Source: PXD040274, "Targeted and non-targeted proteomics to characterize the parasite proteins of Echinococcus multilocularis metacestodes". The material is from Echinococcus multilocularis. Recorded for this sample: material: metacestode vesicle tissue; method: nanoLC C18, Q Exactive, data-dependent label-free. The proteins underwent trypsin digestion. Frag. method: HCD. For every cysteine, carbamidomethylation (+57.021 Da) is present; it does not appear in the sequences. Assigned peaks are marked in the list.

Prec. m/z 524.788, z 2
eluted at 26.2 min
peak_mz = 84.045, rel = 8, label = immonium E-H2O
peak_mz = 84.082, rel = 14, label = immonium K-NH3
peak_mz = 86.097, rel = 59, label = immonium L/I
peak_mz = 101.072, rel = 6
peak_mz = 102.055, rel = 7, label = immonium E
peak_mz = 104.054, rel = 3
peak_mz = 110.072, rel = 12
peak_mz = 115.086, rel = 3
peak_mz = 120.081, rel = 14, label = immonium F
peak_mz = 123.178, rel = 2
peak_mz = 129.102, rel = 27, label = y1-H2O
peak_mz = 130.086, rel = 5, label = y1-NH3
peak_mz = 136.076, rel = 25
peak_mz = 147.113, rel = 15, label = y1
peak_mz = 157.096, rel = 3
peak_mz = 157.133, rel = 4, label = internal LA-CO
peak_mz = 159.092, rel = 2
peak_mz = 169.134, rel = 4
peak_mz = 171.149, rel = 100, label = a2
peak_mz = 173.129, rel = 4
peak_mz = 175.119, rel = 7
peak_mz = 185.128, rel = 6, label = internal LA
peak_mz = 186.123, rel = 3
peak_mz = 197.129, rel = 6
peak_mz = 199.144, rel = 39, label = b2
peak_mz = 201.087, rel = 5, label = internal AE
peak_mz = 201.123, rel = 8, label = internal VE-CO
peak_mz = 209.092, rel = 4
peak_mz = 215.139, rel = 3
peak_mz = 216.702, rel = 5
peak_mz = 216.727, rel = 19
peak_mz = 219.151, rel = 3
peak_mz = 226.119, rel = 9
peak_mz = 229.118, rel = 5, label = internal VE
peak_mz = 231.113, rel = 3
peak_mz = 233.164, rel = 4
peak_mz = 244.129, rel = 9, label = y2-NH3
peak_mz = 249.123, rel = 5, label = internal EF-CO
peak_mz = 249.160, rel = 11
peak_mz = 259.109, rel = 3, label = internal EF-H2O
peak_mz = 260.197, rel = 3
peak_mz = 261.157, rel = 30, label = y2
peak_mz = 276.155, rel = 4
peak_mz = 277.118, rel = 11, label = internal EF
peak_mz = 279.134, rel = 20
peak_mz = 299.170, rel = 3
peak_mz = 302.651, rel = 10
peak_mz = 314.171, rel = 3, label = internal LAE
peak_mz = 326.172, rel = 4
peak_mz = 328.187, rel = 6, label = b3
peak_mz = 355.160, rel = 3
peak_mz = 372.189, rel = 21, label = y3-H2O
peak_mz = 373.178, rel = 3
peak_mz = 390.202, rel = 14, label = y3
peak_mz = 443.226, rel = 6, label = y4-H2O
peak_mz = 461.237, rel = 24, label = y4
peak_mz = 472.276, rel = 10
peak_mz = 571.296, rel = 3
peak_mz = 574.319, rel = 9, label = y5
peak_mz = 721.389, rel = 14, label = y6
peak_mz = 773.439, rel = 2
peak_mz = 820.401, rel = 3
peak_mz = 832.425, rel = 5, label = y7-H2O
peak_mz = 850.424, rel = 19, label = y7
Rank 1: VVEFLAENK
Estimated probability: 99%
Next best: none in contention
Chemical formula: C48H77N11O15
Calculated mass: 1047.5601 Da
Matched intensity: 70%
Backbone bonds with an ion: 7 of 8
Species: Echinococcus multilocularis
Neutral mass: 1047.561 Da